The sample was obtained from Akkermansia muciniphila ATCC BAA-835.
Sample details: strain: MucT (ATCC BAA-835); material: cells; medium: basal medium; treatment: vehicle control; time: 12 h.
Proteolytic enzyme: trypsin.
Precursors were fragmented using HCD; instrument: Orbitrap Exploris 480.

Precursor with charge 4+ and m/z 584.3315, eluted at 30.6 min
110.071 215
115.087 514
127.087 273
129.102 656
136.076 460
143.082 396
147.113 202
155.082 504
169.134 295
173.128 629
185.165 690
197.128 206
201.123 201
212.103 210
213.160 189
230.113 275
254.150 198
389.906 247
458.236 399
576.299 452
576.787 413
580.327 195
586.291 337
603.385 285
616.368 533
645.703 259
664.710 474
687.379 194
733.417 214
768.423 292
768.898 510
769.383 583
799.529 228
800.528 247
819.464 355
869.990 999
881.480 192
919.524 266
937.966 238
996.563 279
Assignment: AASIGPVTTATLKELGHAPSITAK
Probability correct: 90%
Alternative assignments: none found
Modifications: none
Molecular formula: C103H176N28O33
Error: +0.6 ppm
Explained intensity: 55%
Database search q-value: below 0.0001
Species: Akkermansia muciniphila
Peak labels:
110.071 215 imm. H
115.087 514 a2
127.087 273 internal-GP-CO
129.102 656 y1-H2O
136.076 460 none
143.082 396 b2
147.113 202 y1
155.082 504 internal-GP
169.134 295 internal-PV-CO
173.128 629 none
185.165 690 none
197.128 206 internal-PV
201.123 201 y2-NH3
212.103 210 b3-H2O
213.160 189 none
230.113 275 b3
254.150 198 internal-GPV
389.906 247 none
458.236 399 none
576.299 452 none
576.787 413 none
580.327 195 y17(3+)
586.291 337 none
603.385 285 none
616.368 533 y6
645.703 259 y19(3+)
664.710 474 y20(3+)
687.379 194 none
733.417 214 y14(2+)
768.423 292 none
768.898 510 none
769.383 583 none
799.529 228 none
800.528 247 none
819.464 355 y16(2+)
869.990 999 y17(2+)
881.480 192 y9
919.524 266 y18(2+)
937.966 238 none
996.563 279 y20(2+)